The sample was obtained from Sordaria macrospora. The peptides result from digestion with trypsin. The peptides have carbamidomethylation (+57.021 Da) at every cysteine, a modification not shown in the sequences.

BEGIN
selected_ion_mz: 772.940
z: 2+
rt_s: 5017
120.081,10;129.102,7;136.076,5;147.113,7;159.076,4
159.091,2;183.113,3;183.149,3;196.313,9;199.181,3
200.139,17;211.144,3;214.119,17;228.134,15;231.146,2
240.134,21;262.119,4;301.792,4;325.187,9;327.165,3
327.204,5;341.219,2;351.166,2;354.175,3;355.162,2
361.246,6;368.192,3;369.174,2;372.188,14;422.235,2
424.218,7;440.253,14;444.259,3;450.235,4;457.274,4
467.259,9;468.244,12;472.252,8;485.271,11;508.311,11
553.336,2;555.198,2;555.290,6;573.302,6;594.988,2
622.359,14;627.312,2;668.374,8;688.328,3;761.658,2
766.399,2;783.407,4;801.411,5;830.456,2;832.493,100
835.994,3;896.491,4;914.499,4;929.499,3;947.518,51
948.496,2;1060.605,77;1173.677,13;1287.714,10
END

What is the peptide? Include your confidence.
GTVNILDPINFTIK [very high]

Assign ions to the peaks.
y1 = 147.113; y3 = 361.246; y4 = 508.311; y5 = 622.359; y7 = 832.493; y8 = 947.518; y9 = 1060.605; y10 = 1173.677; b2 = 159.076; b4 = 372.188; b5 = 485.271; y1-18 = 129.102; y8-18 = 929.499; b3-18 = 240.134; b4-18 = 354.175; b4-17 = 355.162; b5-18 = 467.259; b5-17 = 468.244; a5 = 457.274; int(PI-28) = 183.149; int(NI-28) = 200.139; int(PI) = 211.144; int(VN) = 214.119; int(NI) = 228.134; int(NF) = 262.119; int(PIN) = 325.187; int(VNI) = 327.204; int(NIL) = 341.219; int(PINF) = 472.252; int(PINFT) = 573.302; immonium F = 120.081

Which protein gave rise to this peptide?
PAN2-PAN3 deadenylation complex catalytic subunit PAN2 (PAN2, A0A8S8ZP52), residues 163 to 176.

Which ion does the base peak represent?
m/z 832.493 corresponds to y7, i.e. the last 7 residues (PINFTIK), charge 1+.